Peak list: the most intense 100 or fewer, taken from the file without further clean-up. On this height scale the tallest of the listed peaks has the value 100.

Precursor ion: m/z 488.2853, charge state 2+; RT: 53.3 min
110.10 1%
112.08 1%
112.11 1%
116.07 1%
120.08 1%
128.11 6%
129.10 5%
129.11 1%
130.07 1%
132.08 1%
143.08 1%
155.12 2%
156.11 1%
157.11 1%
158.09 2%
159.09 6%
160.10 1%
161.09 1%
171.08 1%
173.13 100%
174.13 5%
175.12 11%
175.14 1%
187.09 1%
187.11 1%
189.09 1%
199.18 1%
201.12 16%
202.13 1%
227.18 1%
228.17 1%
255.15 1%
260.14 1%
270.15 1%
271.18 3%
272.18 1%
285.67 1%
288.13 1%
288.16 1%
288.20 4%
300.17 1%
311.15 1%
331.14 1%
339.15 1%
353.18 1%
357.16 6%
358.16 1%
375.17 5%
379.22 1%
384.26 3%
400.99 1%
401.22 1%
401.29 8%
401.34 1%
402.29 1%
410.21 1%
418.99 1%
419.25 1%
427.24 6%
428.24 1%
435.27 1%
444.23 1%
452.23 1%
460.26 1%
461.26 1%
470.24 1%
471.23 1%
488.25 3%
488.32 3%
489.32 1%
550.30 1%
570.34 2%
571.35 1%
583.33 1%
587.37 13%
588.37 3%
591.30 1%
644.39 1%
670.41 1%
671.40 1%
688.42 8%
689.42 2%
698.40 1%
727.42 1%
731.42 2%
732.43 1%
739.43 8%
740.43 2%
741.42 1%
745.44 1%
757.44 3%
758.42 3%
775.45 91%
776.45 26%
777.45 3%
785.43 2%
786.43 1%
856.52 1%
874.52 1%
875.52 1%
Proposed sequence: TVSTWLLR
Assignment confidence: very high
Mods: none | Error: +1.2 ppm | Explained intensity: 85% | Backbone bonds with an ion: 7 of 7 | Order taken from the database: none
Peak labels: 175.12: y1 +R; 288.20: y2 +L; 401.29: y3 +L; 587.37: y4 +W; 688.42: y5 +T; 775.45: y6 +S; 874.52: y7 +V; 201.12: b2 +TV; 288.16: b3 +S; 157.11: y1-H2O; 158.09: y1-NH3; 271.18: y2-NH3; 384.26: y3-NH3; 570.34: y4-NH3; 285.67: y4-NH3++; 670.41: y5-H2O; 671.40: y5-NH3; 757.44: y6-H2O; 758.42: y6-NH3; 379.22: y6-H2O++; 270.15: b3-H2O; 173.13: a2; 161.09: int(ST-CO); 171.08: int(ST-H2O); 187.11: int(VS); 189.09: int(ST); 199.18: int(LL-CO); 227.18: int(LL); 260.14: int(TW-CO); 272.18: int(WL-CO); 288.13: int(TW); 300.17: int(WL); 357.16: int(STW-H2O); 375.17: int(STW); 401.22: int(TWL); 488.25: int(STWL); 159.09: immonium W; 160.10: immonium W 13C; 174.13: a2 13C; 175.14: a2 13C2; 202.13: b2 13C; 358.16: int(STW-H2O) 13C; 402.29: y3 13C; 571.35: y4-NH3 13C; 588.37: y4 13C; 689.42: y5 13C; 776.45: y6 13C; 777.45: y6 13C2; 875.52: y7 13C

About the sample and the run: The origin of the sample is Homo sapiens. For these spectra the fragmentation method was HCD.